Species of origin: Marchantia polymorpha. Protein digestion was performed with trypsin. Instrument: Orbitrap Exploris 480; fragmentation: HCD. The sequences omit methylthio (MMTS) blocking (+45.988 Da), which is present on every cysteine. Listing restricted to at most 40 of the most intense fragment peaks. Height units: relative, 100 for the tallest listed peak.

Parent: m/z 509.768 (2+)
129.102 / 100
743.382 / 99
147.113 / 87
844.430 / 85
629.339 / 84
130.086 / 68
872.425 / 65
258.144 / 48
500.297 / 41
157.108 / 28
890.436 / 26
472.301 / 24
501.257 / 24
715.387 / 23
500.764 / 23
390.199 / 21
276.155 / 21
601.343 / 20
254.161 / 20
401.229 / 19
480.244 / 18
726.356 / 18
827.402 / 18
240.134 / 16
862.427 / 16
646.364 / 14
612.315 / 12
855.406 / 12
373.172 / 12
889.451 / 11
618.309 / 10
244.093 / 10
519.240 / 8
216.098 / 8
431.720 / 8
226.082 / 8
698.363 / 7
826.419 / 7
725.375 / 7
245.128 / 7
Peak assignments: 147.113 is y1; 276.155 is y2; 390.199 is y3; 519.240 is y4; 618.309 is y5; 862.427 is y7; 431.720 is y7(2+); 254.161 is b2; 401.229 is b3; 500.297 is b4; 629.339 is b5; 743.382 is b6; 872.425 is b7; 129.102 is y1-H2O; 130.086 is y1-NH3; 258.144 is y2-H2O; 373.172 is y3-NH3; 612.315 is b5-NH3; 725.375 is b6-H2O; 726.356 is b6-NH3; 855.406 is b7-NH3; 472.301 is a4; 601.343 is a5; 715.387 is a6; 844.430 is a7; 500.764 is prec-H2O(2+); 501.257 is prec-NH3(2+); 216.098 is int. EN-CO; 226.082 is int. EN-H2O; 244.093 is int. EN; 245.128 is int. PF
Possible identities:
- RPFVENEK: 0.99
Mods: none; Chemical formula: C45H71N13O14; Calculated mass: 1017.5243 Da; Matched intensity: 87%; Cleavages seen: 7 of 7; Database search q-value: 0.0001; Observed mass: 1017.521 Da; Order not shown by the fragments: none